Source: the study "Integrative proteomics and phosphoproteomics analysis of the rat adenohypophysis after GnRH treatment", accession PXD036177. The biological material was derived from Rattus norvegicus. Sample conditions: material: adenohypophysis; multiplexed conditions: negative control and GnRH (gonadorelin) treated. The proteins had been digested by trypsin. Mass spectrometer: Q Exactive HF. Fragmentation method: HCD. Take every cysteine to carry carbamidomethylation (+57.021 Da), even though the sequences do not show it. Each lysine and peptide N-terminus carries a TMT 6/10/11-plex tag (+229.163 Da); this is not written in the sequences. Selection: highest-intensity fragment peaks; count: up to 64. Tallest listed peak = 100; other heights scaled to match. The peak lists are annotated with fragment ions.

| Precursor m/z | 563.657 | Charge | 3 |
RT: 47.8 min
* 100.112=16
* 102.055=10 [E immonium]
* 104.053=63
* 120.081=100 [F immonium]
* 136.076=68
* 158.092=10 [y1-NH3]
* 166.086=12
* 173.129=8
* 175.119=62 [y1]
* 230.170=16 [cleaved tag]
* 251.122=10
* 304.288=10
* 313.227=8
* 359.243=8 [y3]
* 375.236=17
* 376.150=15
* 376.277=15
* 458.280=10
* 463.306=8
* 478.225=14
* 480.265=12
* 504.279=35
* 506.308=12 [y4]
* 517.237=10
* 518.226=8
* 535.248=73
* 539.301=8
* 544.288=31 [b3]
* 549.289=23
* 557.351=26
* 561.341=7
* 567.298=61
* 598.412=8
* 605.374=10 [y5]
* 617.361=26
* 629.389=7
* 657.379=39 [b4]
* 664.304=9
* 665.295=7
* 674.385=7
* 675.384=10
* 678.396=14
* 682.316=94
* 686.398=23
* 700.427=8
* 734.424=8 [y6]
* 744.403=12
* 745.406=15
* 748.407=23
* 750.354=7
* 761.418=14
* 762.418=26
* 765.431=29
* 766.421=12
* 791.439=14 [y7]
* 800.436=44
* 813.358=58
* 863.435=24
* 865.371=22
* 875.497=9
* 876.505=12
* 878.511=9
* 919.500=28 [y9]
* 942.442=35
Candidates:
  GEQLLGAGEVFAIR | confident
Calculated mass: 1687.9460 Da; Explained intensity: 24%; Cleavages seen: 9 of 13; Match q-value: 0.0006; Protein's organism: Rattus norvegicus